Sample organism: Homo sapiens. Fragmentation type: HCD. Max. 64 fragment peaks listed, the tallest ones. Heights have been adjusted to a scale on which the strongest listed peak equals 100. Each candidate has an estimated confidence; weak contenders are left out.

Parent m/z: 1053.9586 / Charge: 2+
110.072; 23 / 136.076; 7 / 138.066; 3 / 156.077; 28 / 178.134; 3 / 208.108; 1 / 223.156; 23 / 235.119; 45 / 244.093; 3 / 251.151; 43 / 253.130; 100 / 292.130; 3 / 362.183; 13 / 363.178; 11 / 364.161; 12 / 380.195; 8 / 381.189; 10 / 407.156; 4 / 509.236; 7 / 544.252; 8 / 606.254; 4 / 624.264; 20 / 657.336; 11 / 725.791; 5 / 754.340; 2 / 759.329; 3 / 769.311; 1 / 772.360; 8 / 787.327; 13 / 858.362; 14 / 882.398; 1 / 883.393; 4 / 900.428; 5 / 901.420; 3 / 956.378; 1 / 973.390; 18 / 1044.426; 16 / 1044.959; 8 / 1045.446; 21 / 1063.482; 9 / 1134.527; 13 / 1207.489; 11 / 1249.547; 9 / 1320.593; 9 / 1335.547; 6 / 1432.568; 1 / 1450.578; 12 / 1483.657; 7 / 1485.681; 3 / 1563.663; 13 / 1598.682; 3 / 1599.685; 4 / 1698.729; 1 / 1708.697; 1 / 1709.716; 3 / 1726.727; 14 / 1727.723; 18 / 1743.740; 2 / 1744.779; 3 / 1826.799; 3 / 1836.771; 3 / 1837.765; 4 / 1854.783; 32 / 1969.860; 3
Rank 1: HLEEDYADAYQDLYQPH
Match confidence: 0.99
Modified residues: none
Molecular formula: C94H127N23O33
Error: +2.8 ppm
Share of listed intensity explained: 97%
Cleavages seen: 16 of 16
Source protein: Voltage-dependent L-type calcium channel subunit beta-3 (CACNB3, P54284)
Fragment assignments: y1 (156.077), y2 (253.130), y3 (381.189), y4 (544.252), y5 (657.336), y6 (772.360), y7 (900.428), y8 (1063.482), y9 (1134.527), y10 (1249.547), y11 (1320.593), y12 (1483.657), y13 (1598.682), y14 (1727.723), y16 (1969.860), b2 (251.151), b3 (380.195), b4 (509.236), b5 (624.264), b6 (787.327), b7 (858.362), b8 (973.390), b9 (1044.426), b10 (1207.489), b11 (1335.547), b12 (1450.578), b12++ (725.791), b13 (1563.663), b14 (1726.727), b15 (1854.783), y1-H2O (138.066), y2-H2O (235.119), y3-H2O (363.178), y3-NH3 (364.161), y7-NH3 (883.393), b3-H2O (362.183), b5-H2O (606.254), b6-H2O (769.311), b12-H2O (1432.568), b14-H2O (1708.697), b14-NH3 (1709.716), b15-H2O (1836.771), b15-NH3 (1837.765), a2 (223.156), a6 (759.329), a14 (1698.729), a15 (1826.799), precursor-H2O++ (1044.959), precursor-NH3++ (1045.446), QD internal (244.093), YQ internal (292.130), YQD internal (407.156), imm. H (110.072), imm. Y (136.076), y13 isotope (1599.685)